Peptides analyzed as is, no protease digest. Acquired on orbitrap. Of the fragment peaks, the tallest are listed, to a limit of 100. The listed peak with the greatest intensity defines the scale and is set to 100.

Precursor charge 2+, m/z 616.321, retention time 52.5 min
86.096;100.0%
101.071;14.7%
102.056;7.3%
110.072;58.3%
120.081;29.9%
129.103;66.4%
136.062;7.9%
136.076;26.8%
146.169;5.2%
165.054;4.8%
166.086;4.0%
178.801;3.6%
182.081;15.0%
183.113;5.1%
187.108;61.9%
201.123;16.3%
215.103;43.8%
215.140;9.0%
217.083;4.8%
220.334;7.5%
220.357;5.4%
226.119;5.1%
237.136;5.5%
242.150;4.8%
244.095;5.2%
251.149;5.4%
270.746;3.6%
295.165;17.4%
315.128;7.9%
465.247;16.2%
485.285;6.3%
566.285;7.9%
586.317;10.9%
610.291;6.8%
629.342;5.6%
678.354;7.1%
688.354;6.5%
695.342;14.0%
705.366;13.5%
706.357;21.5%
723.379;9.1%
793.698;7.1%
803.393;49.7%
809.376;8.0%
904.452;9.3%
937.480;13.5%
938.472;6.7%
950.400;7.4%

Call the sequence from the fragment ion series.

The precursor appears at m/z 616.321 with charge 2+; its neutral mass is 1230.627 Da.

The y series goes from the C-terminus, and its starting value is water plus a proton (19.018):
y1 182.081: +163.063 = Y
y2 295.165: +113.084 = L/I
y? 904.452: +609.287 = a stretch of undetermined residues
From the last y ion up to MH+: 327.18 = a stretch of undetermined residues

Reading from the N-terminal end, the b series starts at a proton (1.007):
b2 215.103: +214.096 = a mass that would fit D + V
b4 465.247: +250.144 = a mass that would fit H + L/I
b5 566.285: +101.038 = T
b6 695.342: +129.057 = E
b7 809.376: +114.034 = N
b8 937.480: +128.104 = K
Whole peptide (MH+, less water) minus the last b ion: 276.14 = a mass that would fit L/I + Y

Given the precursor mass, the b ion at 215.103 and the y ion at 904.452 break bonds that are 113.09 apart: L/I
Given the precursor mass, the b ion at 465.247 and the y ion at 904.452 break bonds that are 137.06 apart: H

That gives [214.096 Da]LHTENKLY; these steps do not settle the rest. Each L may be isoleucine.

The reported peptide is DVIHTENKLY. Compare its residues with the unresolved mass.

214.096 = DV (calculated 214.095)
Whole peptide: calculated 1230.624 Da, measured 1230.627.

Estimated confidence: 99%
Peak identities: 86.10: imm. L/I, 102.06: imm. E, 110.07: imm. H, 136.08: imm. Y, 182.08: y1, 187.11: a2, 215.10: b2, 244.10: EN internal, 251.15: IH internal, 295.17: y2, 465.25: b4, 566.29: b5, 695.34: b6, 809.38: b7, 904.45: y7, 937.48: b8